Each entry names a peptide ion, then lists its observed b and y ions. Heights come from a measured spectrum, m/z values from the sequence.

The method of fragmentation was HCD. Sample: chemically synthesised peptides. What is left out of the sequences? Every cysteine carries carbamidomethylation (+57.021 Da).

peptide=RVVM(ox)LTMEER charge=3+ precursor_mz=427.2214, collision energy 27
502.281 [100] [b4]; 564.245 [75] [y4]; 355.245 [50] [b3]; 665.292 [37] [y5]; 433.204 [36] [y3]; 251.644 [32] [b4++]
304.162 [21] [y2]; 358.710 [20] [b6++]; 615.365 [20] [b5]; 175.119 [15] [y1]; 778.376 [13] [y6]; 282.626 [4] [y4++]
256.177 [3] [b2]

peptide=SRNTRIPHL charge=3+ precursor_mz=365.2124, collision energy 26
481.768 [100] [b8++]; 413.238 [59] [b7++]; 132.102 [20] [y1]; 364.712 [19] [b6++]; 308.170 [18] [b5++]; 269.161 [6] [y2]
366.214 [5] [y3]; 425.748 [3] [y7++]; 825.469 [3] [b7]; 358.183 [2] [b3]; 479.298 [1] [y4]

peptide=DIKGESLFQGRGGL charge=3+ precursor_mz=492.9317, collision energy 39
587.326 [100] [y6]; 459.267 [90] [y5]; 734.394 [38] [y7]; 630.309 [19] [b6]; 132.102 [10] [y1]; 743.393 [10] [b7]
543.277 [9] [b5]; 414.235 [4] [b4]; 229.118 [4] [b2]; 246.145 [3] [y3]; 402.246 [2] [y4]; 189.123 [2] [y2]
357.213 [2] [b3]; 367.701 [2] [y7++]; 294.167 [1] [y6++]; 847.478 [1] [y8]

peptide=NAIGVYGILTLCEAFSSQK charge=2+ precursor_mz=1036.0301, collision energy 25
1453.736 [100] [y13]; 1616.799 [97] [y14]; 1283.630 [95] [y11]; 1170.546 [77] [y10]; 956.414 [55] [y8]; 1772.889 [29] [y16]
1069.498 [29] [y9]; 299.171 [28] [b3]; 455.261 [27] [b5]; 943.490 [23] [y17++]; 356.193 [21] [b4]; 788.430 [18] [b8]
618.325 [18] [b6]; 186.087 [16] [b2]